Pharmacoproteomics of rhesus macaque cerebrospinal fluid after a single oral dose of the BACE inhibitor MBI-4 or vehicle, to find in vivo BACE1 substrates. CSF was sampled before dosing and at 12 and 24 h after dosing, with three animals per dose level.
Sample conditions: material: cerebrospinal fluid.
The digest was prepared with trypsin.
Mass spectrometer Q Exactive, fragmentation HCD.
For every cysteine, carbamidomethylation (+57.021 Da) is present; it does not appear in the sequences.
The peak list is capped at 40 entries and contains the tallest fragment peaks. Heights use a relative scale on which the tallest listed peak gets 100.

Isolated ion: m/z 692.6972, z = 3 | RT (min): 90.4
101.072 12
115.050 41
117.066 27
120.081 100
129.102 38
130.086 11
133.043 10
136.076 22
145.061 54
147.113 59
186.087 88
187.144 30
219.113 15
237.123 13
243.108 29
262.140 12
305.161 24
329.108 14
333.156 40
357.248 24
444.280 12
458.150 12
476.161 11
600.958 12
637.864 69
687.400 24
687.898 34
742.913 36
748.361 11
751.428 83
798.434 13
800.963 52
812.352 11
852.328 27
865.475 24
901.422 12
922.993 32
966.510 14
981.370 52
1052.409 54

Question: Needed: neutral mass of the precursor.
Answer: First m/z − 1.00728, then × 3: 2075.070 Da.

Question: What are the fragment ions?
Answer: 101.072 is immonium Q, 117.066 is a2, 120.081 is immonium F, 129.102 is y1-H2O, 130.086 is y1-NH3, 145.061 is b2, 147.113 is y1, 186.087 is int GQ, 329.108 is b4-H2O, 357.248 is y3, 444.280 is y4, 458.150 is b5-H2O, 476.161 is b5, 637.864 is y11 2+, 687.400 is y12 2+, 687.898 is y12 2+ 13C, 742.913 is y13-NH3 2+, 751.428 is y13 2+, 800.963 is y14 2+, 865.475 is y15 2+, 922.993 is y16 2+, 966.510 is y17 2+

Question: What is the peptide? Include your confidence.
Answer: SGSDEVQVGQQRTFISPIK, probability 0.99

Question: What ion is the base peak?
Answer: m/z 120.081 represents immonium F, namely the immonium ion of phenylalanine.

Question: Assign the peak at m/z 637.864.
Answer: Peak at m/z 637.864, assigned y11 2+: the last 11 residues (GQQRTFISPIK), charge 2+.

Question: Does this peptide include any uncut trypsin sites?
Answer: 1, on the C-terminal side of R12.